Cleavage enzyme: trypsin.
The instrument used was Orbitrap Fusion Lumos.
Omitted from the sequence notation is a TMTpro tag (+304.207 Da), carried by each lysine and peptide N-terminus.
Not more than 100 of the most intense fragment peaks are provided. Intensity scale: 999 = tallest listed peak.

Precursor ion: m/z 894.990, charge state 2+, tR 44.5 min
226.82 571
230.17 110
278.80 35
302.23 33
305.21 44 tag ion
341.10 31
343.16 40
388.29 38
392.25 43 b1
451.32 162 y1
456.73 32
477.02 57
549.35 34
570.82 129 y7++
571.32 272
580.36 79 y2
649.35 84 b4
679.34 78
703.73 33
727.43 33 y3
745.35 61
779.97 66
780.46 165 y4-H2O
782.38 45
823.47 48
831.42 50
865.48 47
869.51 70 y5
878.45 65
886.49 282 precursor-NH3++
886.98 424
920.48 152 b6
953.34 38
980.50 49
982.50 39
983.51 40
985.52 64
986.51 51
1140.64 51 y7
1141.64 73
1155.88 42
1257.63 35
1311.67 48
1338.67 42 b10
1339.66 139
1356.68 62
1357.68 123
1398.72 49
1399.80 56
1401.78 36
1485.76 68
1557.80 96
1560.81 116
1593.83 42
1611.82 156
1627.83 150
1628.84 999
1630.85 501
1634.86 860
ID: SAADRDAAFEK
Probability correct: 99%
Elemental formula: C65[13C]14H127N17[15N]4O25; Calculated monoisotopic mass: 1787.9663 Da; Explained intensity: 18%; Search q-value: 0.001; Observed mass: 1787.965 Da